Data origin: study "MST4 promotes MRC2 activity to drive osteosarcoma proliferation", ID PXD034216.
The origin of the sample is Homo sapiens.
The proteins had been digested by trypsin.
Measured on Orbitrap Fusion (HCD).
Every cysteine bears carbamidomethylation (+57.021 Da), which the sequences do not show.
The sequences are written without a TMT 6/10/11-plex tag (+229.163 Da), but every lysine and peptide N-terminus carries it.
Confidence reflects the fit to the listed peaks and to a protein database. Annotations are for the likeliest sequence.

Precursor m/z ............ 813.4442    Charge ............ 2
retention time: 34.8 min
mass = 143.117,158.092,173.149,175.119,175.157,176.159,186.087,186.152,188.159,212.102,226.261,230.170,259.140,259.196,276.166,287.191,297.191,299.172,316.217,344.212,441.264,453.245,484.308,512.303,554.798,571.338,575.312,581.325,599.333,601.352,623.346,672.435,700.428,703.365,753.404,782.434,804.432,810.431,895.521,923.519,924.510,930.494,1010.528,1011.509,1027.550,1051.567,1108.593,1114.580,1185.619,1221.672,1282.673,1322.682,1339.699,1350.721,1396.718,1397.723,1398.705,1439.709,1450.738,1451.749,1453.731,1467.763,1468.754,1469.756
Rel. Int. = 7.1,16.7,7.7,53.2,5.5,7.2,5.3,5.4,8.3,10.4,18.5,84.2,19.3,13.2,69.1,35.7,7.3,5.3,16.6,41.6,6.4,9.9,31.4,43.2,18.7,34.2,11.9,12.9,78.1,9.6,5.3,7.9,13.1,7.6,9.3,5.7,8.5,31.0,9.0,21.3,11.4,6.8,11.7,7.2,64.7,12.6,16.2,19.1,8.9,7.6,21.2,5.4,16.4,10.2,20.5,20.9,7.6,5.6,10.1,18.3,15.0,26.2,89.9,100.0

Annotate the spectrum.
175.12 y1 +R | 276.17 y2 +T | 575.31 y5 +GLE | 703.37 y6 +Q | 930.49 y9 +GGL | 1027.55 y10 +P | 1114.58 y11 +S | 1185.62 y12 +A | 1282.67 y13 +P | 1339.70 y14 +G | 287.19 b1 +G | 344.21 b2 +G | 441.26 b3 +P | 512.30 b4 +A | 599.33 b5 +S | 753.40 b7 +PG | 810.43 b8 +G | 923.52 b9 +L | 1051.57 b10 +Q | 1108.59 b11 +G | 1221.67 b12 +L | 1350.72 b13 +E | 158.09 y1-NH3 | 259.14 y2-NH3 | 1010.53 y10-NH3 | 581.33 b5-H2O | 259.20 a1 | 316.22 a2 | 484.31 a4 | 571.34 a5 | 782.43 a8 | 895.52 a9 | 804.43 prec-H2O²⁺ | 186.09 internal-QG | 212.10 internal-PGG | 299.17 internal-GLQ | 453.25 internal-PGGLQ | 230.17 cleaved tag

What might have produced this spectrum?
GGPASPGGLQGLETR (confidence 0.99)

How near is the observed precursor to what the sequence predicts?
Error in ppm: +0.2 (calculated m/z 813.4441).

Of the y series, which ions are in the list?
y1, y2, y5, y6, y9, y10, y11, y12, y13 and y14.